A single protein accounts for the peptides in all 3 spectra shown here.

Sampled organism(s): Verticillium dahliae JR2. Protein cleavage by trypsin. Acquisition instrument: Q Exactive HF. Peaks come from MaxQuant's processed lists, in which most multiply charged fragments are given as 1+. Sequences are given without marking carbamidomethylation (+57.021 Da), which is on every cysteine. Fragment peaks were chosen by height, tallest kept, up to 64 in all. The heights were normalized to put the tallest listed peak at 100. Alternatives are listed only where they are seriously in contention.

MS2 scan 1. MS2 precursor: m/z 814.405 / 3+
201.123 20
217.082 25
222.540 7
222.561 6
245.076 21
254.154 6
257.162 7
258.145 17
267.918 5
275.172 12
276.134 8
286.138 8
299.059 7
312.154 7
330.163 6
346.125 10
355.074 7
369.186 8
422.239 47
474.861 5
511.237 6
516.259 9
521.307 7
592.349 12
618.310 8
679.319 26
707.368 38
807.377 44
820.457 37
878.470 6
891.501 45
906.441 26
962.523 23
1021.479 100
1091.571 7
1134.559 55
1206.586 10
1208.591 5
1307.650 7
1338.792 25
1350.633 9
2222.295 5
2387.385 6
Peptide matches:
* RPDFYQVDITDEAALDAVFQK [99%]
Ion assignments:
ion	m/z
internal TD	217.082
internal DE	245.076
y_2-H2O	257.162
y_2-NH3	258.145
y_2	275.172
internal FQ	276.134
internal DAV	286.138
internal DIT-H2O	312.154
internal DIT	330.163
internal TDE	346.125
b_3	369.186
y_3	422.239
b_8^2+	511.237
b_4	516.259
y_4	521.307
y_5	592.349
b_10^2+	618.310
b_5	679.319
y_6	707.368
b_6	807.377
y_7	820.457
y_8	891.501
b_7	906.441
y_9	962.523
b_8	1021.479
y_10	1091.571
b_9	1134.559
y_11	1206.586
y_12	1307.650
b_11	1350.633

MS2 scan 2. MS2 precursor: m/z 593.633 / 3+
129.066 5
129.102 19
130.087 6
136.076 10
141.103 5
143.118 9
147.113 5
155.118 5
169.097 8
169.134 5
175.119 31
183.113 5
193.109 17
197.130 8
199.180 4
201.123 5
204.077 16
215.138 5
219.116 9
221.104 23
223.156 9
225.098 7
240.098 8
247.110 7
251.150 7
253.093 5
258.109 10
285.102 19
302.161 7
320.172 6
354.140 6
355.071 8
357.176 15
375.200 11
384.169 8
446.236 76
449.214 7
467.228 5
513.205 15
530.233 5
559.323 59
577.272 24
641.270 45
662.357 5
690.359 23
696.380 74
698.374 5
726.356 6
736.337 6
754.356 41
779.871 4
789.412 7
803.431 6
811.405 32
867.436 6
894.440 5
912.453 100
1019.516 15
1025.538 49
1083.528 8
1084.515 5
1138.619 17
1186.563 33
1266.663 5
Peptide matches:
* HM[+15.9949]VEQIITDHIAAER [99%]
Ion assignments:
ion	m/z
y_1	175.119
internal IT-H2O	197.130
internal IT	215.138
internal M[+15.9949]V-CO	219.116
b_2-CH4SO	221.104
internal HI-CO	223.156
internal DH-CO	225.098
internal EQ-H2O	240.098
internal M[+15.9949]V	247.110
internal HI	251.150
internal DH	253.093
internal EQ	258.109
b_2	285.102
b_3-CH4SO	320.172
internal TDH	354.140
internal VEQ	357.176
y_3	375.200
b_3	384.169
y_4	446.236
b_4-CH4SO	449.214
internal ITDH	467.228
b_4	513.205
y_5	559.323
b_5-CH4SO	577.272
b_5	641.270
b_6-CH4SO	690.359
y_6	696.380
y_12^2+	698.374
a_6	726.356
b_6-H2O	736.337
b_6	754.356
y_7	811.405
b_7	867.436
y_8-H2O	894.440
y_8	912.453
b_9-CH4SO	1019.516
y_9	1025.538
b_9	1083.528
y_10	1138.619
y_11	1266.663

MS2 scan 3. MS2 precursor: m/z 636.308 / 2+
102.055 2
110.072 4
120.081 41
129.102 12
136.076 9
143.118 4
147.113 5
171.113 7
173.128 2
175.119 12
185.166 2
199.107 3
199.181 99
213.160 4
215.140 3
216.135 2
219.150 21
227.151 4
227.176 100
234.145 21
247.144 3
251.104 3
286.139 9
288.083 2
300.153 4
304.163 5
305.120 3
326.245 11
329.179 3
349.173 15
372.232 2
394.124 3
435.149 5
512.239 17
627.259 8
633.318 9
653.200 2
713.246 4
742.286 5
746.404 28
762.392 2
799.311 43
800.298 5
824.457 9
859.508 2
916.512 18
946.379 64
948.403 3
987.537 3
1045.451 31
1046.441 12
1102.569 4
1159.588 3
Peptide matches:
* LLVFGDDYDSK [90%]
Ion assignments:
ion	m/z
F immonium	120.081
y_1-H2O	129.102
Y immonium	136.076
y_1	147.113
internal LV-CO	185.166
a_2	199.181
internal LV	213.160
y_2-H2O	216.135
internal VF-CO	219.150
b_2	227.176
y_2	234.145
internal VF	247.144
internal GDD	288.083
internal VFG	304.163
b_3	326.245
y_3	349.173
internal DDY	394.124
internal FGDD	435.149
y_4	512.239
y_5	627.259
y_6	742.286
y_7	799.311
y_8	946.379
y_9	1045.451

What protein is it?
UDP-glucose 4-epimerase (BJF96_g8849, A0A2J8E370).

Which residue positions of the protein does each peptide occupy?
RPDFYQVDITDEAALDAVFQK (54-74), HMVEQIITDHIAAER (161-175), LLVFGDDYDSK (233-243).

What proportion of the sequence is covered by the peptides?
They cover 13% of the protein, 47 of its 373 residues.